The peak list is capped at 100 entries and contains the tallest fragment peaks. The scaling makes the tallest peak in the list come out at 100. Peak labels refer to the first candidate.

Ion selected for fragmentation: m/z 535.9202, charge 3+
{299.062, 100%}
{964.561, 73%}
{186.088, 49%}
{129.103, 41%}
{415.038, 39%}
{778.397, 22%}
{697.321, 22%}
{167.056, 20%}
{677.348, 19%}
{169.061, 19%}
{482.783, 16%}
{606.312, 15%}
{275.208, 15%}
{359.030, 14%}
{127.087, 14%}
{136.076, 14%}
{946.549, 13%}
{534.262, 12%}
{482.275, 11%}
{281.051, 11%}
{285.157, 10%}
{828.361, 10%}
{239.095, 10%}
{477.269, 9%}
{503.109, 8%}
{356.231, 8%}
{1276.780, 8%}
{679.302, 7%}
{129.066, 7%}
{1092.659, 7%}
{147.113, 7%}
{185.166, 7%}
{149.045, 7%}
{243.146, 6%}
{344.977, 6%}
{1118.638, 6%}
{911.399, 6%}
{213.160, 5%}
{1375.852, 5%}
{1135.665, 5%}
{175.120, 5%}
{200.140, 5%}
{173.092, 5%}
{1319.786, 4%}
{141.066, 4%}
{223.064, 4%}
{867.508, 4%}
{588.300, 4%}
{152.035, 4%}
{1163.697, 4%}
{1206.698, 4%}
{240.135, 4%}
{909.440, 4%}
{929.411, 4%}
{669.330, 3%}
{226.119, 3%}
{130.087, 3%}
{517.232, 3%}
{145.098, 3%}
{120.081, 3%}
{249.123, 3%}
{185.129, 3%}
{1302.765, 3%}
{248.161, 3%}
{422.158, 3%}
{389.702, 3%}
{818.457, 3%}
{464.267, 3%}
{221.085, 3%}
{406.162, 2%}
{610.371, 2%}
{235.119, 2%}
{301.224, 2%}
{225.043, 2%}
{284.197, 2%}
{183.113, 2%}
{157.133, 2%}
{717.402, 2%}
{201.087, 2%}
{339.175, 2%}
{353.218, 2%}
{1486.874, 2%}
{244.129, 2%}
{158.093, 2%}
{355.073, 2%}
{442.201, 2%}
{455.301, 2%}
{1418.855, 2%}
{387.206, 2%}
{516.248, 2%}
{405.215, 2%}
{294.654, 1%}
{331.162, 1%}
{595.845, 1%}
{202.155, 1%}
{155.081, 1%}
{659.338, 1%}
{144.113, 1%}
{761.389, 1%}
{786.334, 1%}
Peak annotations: 147.113 = y1 +K, 275.208 = y2 +K, 477.269 = y4 +SD, 606.312 = y5 +E, 677.348 = y6 +A, 339.175 = y6++, 778.397 = y7 +T, 389.702 = y7++, 909.440 = y8 +M, 405.215 = b3 +KFE, 534.262 = b4 +E, 697.321 = b5 +Y, 828.361 = b6 +M, 929.411 = b7 +T, 129.103 = y1-H2O, 130.087 = y1-NH3, 588.300 = y5-H2O, 294.654 = y5-H2O++, 659.338 = y6-H2O, 387.206 = b3-H2O, 516.248 = b4-H2O, 517.232 = b4-NH3, 911.399 = b7-H2O, 669.330 = a5, 331.162 = internal SDK, 406.162 = internal FEE, 422.158 = internal EEY, 120.081 = Imm-F, 136.076 = Imm-Y
Peptide: KFEEYMTAESDKK (99%)
Elemental formula: C70H108N16O25S
Calculated mass: 1604.7392 Da
Error: -0.3 ppm
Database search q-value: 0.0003
Precursor neutral mass: 1604.739 Da
Residues whose order the peaks leave open: K1-E3, S10-D11

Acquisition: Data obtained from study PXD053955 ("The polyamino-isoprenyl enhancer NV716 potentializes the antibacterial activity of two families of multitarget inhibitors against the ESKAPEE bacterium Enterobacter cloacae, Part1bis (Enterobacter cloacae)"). Source species: Enterobacter cloacae. Sample conditions: strain: ATCC 23355; material: cell lysate; extract: streptavidin enrichment of click-labelled proteins. Digestion was done with trypsin. MS used: Q Exactive Plus. These are deconvoluted peaks, so an ion of higher charge, the precursor included, can appear at its 1+ m/z.